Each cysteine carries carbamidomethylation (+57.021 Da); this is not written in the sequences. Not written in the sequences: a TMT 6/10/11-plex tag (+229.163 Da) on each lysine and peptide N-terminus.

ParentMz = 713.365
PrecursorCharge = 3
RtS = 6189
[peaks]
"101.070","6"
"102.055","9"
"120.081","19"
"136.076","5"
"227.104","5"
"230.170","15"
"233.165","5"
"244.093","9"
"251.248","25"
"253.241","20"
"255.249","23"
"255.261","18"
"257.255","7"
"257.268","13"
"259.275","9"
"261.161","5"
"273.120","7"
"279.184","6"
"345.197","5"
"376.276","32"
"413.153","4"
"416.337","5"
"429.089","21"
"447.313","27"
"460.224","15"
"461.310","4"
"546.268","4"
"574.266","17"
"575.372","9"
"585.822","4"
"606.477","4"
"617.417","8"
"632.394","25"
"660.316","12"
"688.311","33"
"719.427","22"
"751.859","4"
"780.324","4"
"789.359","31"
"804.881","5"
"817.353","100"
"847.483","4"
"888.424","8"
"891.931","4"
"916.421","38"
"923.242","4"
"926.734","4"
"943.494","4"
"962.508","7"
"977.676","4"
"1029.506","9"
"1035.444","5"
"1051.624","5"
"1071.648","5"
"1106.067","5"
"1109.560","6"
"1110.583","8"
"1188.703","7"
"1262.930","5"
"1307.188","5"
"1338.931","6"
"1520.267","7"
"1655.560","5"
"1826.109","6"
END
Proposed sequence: DDNNEVLFDQSGQAK
Estimated probability: 99%
Mods: only the fixed ones; Calculated mass: 2137.0693 Da; Intensity explained: 62%; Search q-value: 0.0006; Protein match: Major vault protein (A0A3Q2D114); Species: Cyprinodon variegatus; Residues the ladder does not order: none
Fragment matches: imm Q 101.070; imm E 102.055; imm F 120.081; cleaved tag 230.170; int LF-CO 233.165; int NE 244.093; int LF 261.161; int QSG 273.120; b(1) 345.197; y(1) 376.276; y(2) 447.313; b(2) 460.224; a(3) 546.268; b(3) 574.266; y(3) 575.372; y(4) 632.394; a(4) 660.316; b(4) 688.311; y(5) 719.427; a(5) 789.359; b(5) 817.353; y(6) 847.483; a(6) 888.424; b(6) 916.421; y(7) 962.508; b(7) 1029.506

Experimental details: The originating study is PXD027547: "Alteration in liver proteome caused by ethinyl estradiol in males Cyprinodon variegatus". The specimen is from Cyprinodon variegatus. Liver proteins extracted in urea/thiourea/CHAPS by sonication, acetone precipitated, trypsin digested, TMT10-plex labelled, pooled, high-pH reversed-phase fractionated into 8 fractions; nanoLC (EASY-nLC) ESI-MS/MS on LTQ Orbitrap Elite. Cleavage enzyme: trypsin. MS/MS acquired on LTQ Orbitrap Elite.